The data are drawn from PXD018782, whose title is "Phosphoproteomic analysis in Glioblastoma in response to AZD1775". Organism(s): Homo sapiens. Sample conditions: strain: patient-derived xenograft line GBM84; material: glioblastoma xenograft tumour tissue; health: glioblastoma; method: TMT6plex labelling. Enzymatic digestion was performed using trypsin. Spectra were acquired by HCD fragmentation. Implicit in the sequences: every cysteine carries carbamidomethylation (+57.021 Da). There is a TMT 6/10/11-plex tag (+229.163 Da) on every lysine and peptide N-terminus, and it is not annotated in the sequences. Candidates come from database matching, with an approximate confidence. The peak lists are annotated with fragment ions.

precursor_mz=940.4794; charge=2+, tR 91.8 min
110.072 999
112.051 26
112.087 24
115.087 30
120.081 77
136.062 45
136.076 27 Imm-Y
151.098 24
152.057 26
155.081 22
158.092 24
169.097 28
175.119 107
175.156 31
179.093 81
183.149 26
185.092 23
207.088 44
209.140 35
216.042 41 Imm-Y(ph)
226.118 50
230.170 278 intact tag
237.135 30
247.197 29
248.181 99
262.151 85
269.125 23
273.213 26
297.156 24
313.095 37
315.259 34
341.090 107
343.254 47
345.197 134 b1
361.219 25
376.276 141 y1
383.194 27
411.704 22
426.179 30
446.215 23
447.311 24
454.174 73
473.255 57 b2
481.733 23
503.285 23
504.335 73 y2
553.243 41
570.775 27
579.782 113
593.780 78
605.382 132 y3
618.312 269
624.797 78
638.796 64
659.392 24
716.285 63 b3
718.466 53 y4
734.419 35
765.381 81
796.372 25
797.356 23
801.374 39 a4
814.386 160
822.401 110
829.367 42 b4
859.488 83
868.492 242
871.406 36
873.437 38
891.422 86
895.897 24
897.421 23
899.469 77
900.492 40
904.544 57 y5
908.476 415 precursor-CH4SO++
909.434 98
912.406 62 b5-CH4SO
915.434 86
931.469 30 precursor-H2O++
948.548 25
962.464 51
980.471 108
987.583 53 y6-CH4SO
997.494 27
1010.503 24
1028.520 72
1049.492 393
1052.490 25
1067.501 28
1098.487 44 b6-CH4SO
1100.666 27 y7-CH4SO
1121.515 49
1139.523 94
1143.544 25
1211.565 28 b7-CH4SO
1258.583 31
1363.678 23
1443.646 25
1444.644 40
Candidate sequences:
1. DQY(ph)LM(ox)WLTQK [90%]
PTMs: phosphorylation on Y3 and oxidation on M5
Formula: C77[13C]8H133N16[15N]2O25PS
Bond coverage: 9 of 9
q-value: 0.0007
From protein: Phosphatidylinositol 3-kinase regulatory subunit alpha (PIK3R1, P27986)
Protein's organism: Homo sapiens
Precursor neutral mass: 1878.944 Da